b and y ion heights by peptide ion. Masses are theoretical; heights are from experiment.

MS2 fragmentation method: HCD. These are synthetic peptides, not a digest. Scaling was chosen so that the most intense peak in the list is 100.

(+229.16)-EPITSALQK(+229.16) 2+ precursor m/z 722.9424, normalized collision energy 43
MZ 359.213 | intensity 100 | id b1
MZ 376.276 | intensity 44 | id y1
MZ 504.334 | intensity 29 | id y2
MZ 456.266 | intensity 22 | id b2
MZ 617.418 | intensity 19 | id y3
MZ 569.350 | intensity 13 | id b3
MZ 757.429 | intensity 12 | id b5
MZ 688.456 | intensity 11 | id y4
MZ 775.488 | intensity 11 | id y5
MZ 828.466 | intensity 11 | id b6
MZ 876.535 | intensity 11 | id y6
MZ 670.397 | intensity 10 | id b4
MZ 1086.672 | intensity 9 | id y8
MZ 941.551 | intensity 4 | id b7
MZ 989.619 | intensity 3 | id y7
MZ 1069.609 | intensity 2 | id b8

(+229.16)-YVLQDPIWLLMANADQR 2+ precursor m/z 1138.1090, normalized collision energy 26
MZ 848.472 | intensity 100 | id b5
MZ 1427.746 | intensity 87 | id y12
MZ 303.178 | intensity 45 | id y2
MZ 492.302 | intensity 27 | id b2
MZ 393.234 | intensity 20 | id b1
MZ 605.386 | intensity 19 | id b3
MZ 733.445 | intensity 16 | id b4
MZ 1542.773 | intensity 12 | id y13
MZ 1058.608 | intensity 11 | id b7
MZ 1217.609 | intensity 11 | id y10
MZ 805.362 | intensity 9 | id y7
MZ 918.446 | intensity 9 | id y8
MZ 1357.772 | intensity 9 | id b9
MZ 1470.856 | intensity 9 | id b10
MZ 1783.916 | intensity 9 | id y15
MZ 1670.832 | intensity 8 | id y14
MZ 1031.530 | intensity 7 | id y9
MZ 1244.688 | intensity 7 | id b8
MZ 175.119 | intensity 6 | id y1
MZ 1882.984 | intensity 6 | id y16
MZ 1973.040 | intensity 6 | id b15
MZ 674.322 | intensity 5 | id y6
MZ 603.284 | intensity 4 | id y5
MZ 1601.896 | intensity 3 | id b11
MZ 418.204 | intensity 2 | id y3
MZ 489.242 | intensity 2 | id y4
MZ 945.524 | intensity 2 | id b6
MZ 1330.694 | intensity 2 | id y11
MZ 1672.933 | intensity 2 | id b12

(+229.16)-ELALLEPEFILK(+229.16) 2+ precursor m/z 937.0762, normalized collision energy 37
MZ 543.334 | intensity 100 | id b3
MZ 656.418 | intensity 76 | id b4
MZ 359.213 | intensity 72 | id b1
MZ 376.276 | intensity 67 | id y1
MZ 472.297 | intensity 57 | id b2
MZ 975.608 | intensity 48 | id y6
MZ 489.360 | intensity 47 | id y2
MZ 898.545 | intensity 46 | id b6
MZ 769.502 | intensity 40 | id b5
MZ 602.444 | intensity 17 | id y3
MZ 749.512 | intensity 14 | id y4
MZ 1104.650 | intensity 12 | id y7
MZ 1217.734 | intensity 9 | id y8
MZ 1124.640 | intensity 5 | id b8
MZ 1330.818 | intensity 5 | id y9
MZ 1401.855 | intensity 4 | id y10
MZ 878.555 | intensity 3 | id y5
MZ 1271.708 | intensity 3 | id b9
MZ 1384.792 | intensity 2 | id b10
MZ 1514.940 | intensity 2 | id y11
MZ 995.597 | intensity 1 | id b7
MZ 1497.877 | intensity 1 | id b11

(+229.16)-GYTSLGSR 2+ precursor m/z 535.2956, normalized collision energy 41
MZ 175.119 | intensity 100 | id y1
MZ 319.172 | intensity 86 | id y3
MZ 638.335 | intensity 75 | id b4
MZ 808.440 | intensity 34 | id b6
MZ 620.336 | intensity 32 | id y6
MZ 551.303 | intensity 26 | id b3
MZ 450.255 | intensity 22 | id b2
MZ 287.192 | intensity 14 | id b1
MZ 432.257 | intensity 7 | id y4
MZ 519.289 | intensity 7 | id y5
MZ 262.151 | intensity 4 | id y2
MZ 310.672 | intensity 4 | id y6^2+

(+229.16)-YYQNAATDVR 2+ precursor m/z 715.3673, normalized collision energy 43
MZ 274.187 | intensity 100 | id y2
MZ 175.119 | intensity 38 | id y1
MZ 393.234 | intensity 20 | id b1
MZ 556.297 | intensity 11 | id b2
MZ 684.355 | intensity 8 | id b3
MZ 798.398 | intensity 7 | id b4
MZ 869.435 | intensity 3 | id b5
MZ 389.214 | intensity 1 | id y3
MZ 632.336 | intensity 1 | id y6
MZ 940.473 | intensity 1 | id b6
MZ 1037.501 | intensity 1 | id y9
MZ 1156.547 | intensity 1 | id b8

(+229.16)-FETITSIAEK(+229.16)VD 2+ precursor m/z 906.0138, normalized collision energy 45
MZ 506.281 | intensity 100 | id b2
MZ 607.329 | intensity 94 | id b3
MZ 377.239 | intensity 67 | id b1
MZ 720.413 | intensity 36 | id b4
MZ 821.461 | intensity 33 | id b5
MZ 908.493 | intensity 24 | id b6
MZ 590.371 | intensity 23 | id y3
MZ 719.414 | intensity 17 | id y4
MZ 790.451 | intensity 16 | id y5
MZ 1092.614 | intensity 8 | id b8
MZ 990.567 | intensity 6 | id y7
MZ 1021.577 | intensity 4 | id b7
MZ 903.535 | intensity 3 | id y6

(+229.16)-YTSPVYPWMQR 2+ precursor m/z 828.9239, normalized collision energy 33
MZ 393.234 | intensity 100 | id b1
MZ 940.498 | intensity 98 | id b6
MZ 777.434 | intensity 81 | id b5
MZ 581.313 | intensity 79 | id b3
MZ 175.119 | intensity 71 | id y1
MZ 1076.535 | intensity 71 | id y8
MZ 494.281 | intensity 64 | id b2
MZ 717.350 | intensity 60 | id y5
MZ 1264.614 | intensity 57 | id y10
MZ 1163.567 | intensity 35 | id y9
MZ 880.413 | intensity 27 | id y6
MZ 434.218 | intensity 11 | id y3
MZ 1223.630 | intensity 10 | id b8
MZ 303.178 | intensity 8 | id y2
MZ 1482.729 | intensity 8 | id b10
MZ 979.482 | intensity 6 | id y7
MZ 678.366 | intensity 3 | id b4

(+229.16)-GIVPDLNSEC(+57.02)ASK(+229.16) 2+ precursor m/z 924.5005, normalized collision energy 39
MZ 400.276 | intensity 100 | id b2
MZ 499.344 | intensity 59 | id b3
MZ 287.192 | intensity 42 | id b1
MZ 376.276 | intensity 30 | id y1
MZ 711.424 | intensity 23 | id b5
MZ 463.308 | intensity 17 | id y2
MZ 1349.657 | intensity 17 | id y10
MZ 694.376 | intensity 16 | id y4
MZ 534.345 | intensity 12 | id y3
MZ 1137.577 | intensity 11 | id y8
MZ 910.450 | intensity 8 | id y6
MZ 1024.493 | intensity 7 | id y7
MZ 823.418 | intensity 6 | id y5
MZ 938.551 | intensity 4 | id b7

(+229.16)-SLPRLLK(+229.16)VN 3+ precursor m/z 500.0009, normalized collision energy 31
MZ 430.286 | intensity 100 | id b2
MZ 342.224 | intensity 86 | id b4^2+
MZ 589.387 | intensity 62 | id y3
MZ 815.555 | intensity 49 | id y5
MZ 702.471 | intensity 46 | id y4
MZ 486.332 | intensity 33 | id y6^2+
MZ 133.061 | intensity 27 | id y1
MZ 317.202 | intensity 25 | id b1
MZ 591.400 | intensity 25 | id y8^2+
MZ 534.858 | intensity 22 | id y7^2+
MZ 232.129 | intensity 13 | id y2

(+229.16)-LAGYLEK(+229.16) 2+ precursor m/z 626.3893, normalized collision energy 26
MZ 909.524 | intensity 100 | id y6
MZ 343.254 | intensity 86 | id b1
MZ 838.487 | intensity 67 | id y5
MZ 376.276 | intensity 61 | id y1
MZ 414.291 | intensity 55 | id b2
MZ 876.503 | intensity 41 | id b6
MZ 618.402 | intensity 37 | id y3
MZ 505.318 | intensity 34 | id y2
MZ 634.376 | intensity 31 | id b4
MZ 747.460 | intensity 24 | id b5
MZ 471.313 | intensity 21 | id b3
MZ 781.466 | intensity 17 | id y4

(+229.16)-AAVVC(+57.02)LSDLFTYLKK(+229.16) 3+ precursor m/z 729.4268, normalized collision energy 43
MZ 471.313 | intensity 100 | id b3
MZ 570.381 | intensity 99 | id b4
MZ 730.412 | intensity 59 | id b5
MZ 372.244 | intensity 45 | id b2
MZ 376.276 | intensity 43 | id y1
MZ 504.371 | intensity 40 | id y2
MZ 1045.555 | intensity 38 | id b8
MZ 617.455 | intensity 23 | id y3
MZ 301.207 | intensity 18 | id b1
MZ 881.566 | intensity 17 | id y5
MZ 780.518 | intensity 15 | id y4
MZ 843.496 | intensity 10 | id b6
MZ 930.528 | intensity 6 | id b7
MZ 1028.634 | intensity 6 | id y6
MZ 390.763 | intensity 4 | id y4^2+
MZ 1158.639 | intensity 4 | id b9
MZ 309.231 | intensity 3 | id y3^2+
MZ 441.287 | intensity 3 | id y5^2+
MZ 514.821 | intensity 2 | id y6^2+
MZ 1141.718 | intensity 2 | id y7
MZ 1343.777 | intensity 1 | id y9

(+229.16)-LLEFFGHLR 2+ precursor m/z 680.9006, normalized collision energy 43
MZ 175.119 | intensity 100 | id y1
MZ 343.254 | intensity 80 | id b1
MZ 936.539 | intensity 75 | id b6
MZ 585.381 | intensity 73 | id b3
MZ 732.449 | intensity 54 | id b4
MZ 776.420 | intensity 35 | id y6
MZ 1018.547 | intensity 35 | id y8
MZ 456.338 | intensity 34 | id b2
MZ 879.518 | intensity 27 | id b5
MZ 905.463 | intensity 16 | id y7
MZ 288.203 | intensity 13 | id y2
MZ 629.352 | intensity 13 | id y5
MZ 482.283 | intensity 8 | id y4

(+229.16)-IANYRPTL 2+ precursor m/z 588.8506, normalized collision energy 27
MZ 424.253 | intensity 100 | id b5^2+
MZ 330.202 | intensity 47 | id y3
MZ 343.254 | intensity 36 | id b1
MZ 834.447 | intensity 31 | id y7
MZ 523.303 | intensity 23 | id b7^2+
MZ 528.334 | intensity 15 | id b3
MZ 414.291 | intensity 10 | id b2
MZ 691.398 | intensity 7 | id b4
MZ 233.150 | intensity 4 | id y2
MZ 649.367 | intensity 4 | id y5
MZ 486.303 | intensity 3 | id y4
MZ 472.779 | intensity 2 | id b6^2+
MZ 132.102 | intensity 1 | id y1